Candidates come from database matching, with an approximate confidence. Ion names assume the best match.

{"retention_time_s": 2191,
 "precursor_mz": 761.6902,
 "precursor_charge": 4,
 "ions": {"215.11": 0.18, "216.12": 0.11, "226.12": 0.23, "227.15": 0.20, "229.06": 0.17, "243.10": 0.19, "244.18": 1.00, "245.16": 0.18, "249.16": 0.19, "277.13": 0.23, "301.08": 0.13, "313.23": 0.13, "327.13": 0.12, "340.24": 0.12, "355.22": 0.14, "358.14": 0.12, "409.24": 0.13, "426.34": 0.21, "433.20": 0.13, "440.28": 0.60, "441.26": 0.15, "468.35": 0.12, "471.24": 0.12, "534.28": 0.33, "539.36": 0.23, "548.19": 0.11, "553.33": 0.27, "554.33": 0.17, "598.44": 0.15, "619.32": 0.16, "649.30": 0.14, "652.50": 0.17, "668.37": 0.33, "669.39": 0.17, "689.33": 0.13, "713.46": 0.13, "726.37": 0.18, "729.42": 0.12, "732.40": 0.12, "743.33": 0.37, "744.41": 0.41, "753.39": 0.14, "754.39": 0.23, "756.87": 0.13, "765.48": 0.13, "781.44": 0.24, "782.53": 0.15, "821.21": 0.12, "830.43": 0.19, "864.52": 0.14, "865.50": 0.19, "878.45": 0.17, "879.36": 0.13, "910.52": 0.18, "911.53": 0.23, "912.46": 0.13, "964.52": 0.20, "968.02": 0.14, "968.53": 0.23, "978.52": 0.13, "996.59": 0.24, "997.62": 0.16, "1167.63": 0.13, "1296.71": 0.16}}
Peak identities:
- y2, 244.18
- y4, 440.28
- y5, 553.33
- y5 2+, 277.13
- y6, 668.37
- y7, 781.44
- y8, 910.52
- y11, 1167.63
- y12, 1296.71
- b3, 313.23
- b4, 426.34
- b5, 539.36
- b6, 652.50
- b9, 996.59
- y2-H2O, 226.12
- b4-NH3, 409.24
- b15-H2O 2+, 865.50
- y17 2+ or b17 2+, 968.02
- y4 M+1, 441.26
- y6 M+1, 669.39
- y7 M+1, 782.53
- b9 M+1, 997.62
What it could be:
1. AKLIILENTIYLFSKEGSIEIDIPVPK, confident, 99%
Elemental formula: C143H235N31O41 | Theoretical neutral mass: 3042.7257 Da | Protein: Methylcrotonoyl-CoA carboxylase subunit alpha, mitochondrial (MCCC1, Q96RQ3) | Position in protein: 609-635 | Species: Homo sapiens | Precursor neutral mass: 3042.732 Da

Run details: The sample originates from Homo sapiens. Recorded for this sample: strain: HEK293A; material: cells; genotype: co-transfected NTD-RRP1B and CTD-PP1g split TurboID; treatment: biotin labeling; time: 4 h biotin labeling; extract: streptavidin affinity purification, on-bead digestion. The peptides result from digestion with trypsin. Fragmentation by HCD; spectra measured on LTQ Orbitrap. MS2 resolution: low (0.5 m/z tolerance).